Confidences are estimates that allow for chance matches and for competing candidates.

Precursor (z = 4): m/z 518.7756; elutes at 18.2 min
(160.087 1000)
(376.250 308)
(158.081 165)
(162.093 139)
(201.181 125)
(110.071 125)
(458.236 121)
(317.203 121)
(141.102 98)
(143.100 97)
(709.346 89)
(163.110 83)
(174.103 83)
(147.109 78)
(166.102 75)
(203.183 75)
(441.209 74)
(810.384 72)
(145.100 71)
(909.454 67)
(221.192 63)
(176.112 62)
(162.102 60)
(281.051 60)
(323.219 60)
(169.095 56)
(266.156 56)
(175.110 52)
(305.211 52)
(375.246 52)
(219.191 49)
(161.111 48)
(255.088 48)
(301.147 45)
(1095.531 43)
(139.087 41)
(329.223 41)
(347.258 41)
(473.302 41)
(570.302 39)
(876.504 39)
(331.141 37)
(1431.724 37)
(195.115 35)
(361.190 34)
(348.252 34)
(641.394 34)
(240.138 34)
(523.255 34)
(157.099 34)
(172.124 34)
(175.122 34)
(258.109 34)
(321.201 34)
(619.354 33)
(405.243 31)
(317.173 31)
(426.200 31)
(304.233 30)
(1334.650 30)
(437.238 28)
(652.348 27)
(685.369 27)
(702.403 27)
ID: [+304.2054]-APPAPPAAGEVTGGHPGER
Conf.: very high, 99%
Formula: C83[13C]7H142N27[15N]O28 | Monoisotopic mass: 2071.0754 Da | Precursor mass error: -1.0 ppm | Bond coverage: 11 of 18 | Species: Mus musculus
Annotated peaks: 175.122 is y1 +R; 361.190 is y3 +GE; 458.236 is y4 +P; 709.346 is y7 +GGH; 810.384 is y8 +T; 909.454 is y9 +V; 1095.531 is y11 +GE; 1334.650 is y14 +PAA; 1431.724 is y15 +P; 376.250 is b1 +[+304.2054]-A; 473.302 is b2 +P; 641.394 is b4 +PA; 441.209 is y4-17; 348.252 is a1; 258.109 is internal AGE; 426.200 is internal PAAGE; 523.255 is internal PPAAGE; 110.071 is imm H; 305.211 is cleaved tag

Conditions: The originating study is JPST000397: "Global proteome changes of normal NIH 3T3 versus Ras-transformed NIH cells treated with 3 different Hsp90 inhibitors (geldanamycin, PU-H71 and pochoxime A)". Taxon: Mus musculus. Experimental condition: material: cultured fibroblast cells; time: 24 h treatment; medium: DMEM with 10% fetal bovine serum; mixed in run: normal NIH-3T3 and Ras-transformed NIH-3T3 cells treated with vehicle (DMSO), geldanamycin, PU-H71 or pochoxime A. The protein sample was treated with trypsin for digestion. Measured on TripleTOF 5600.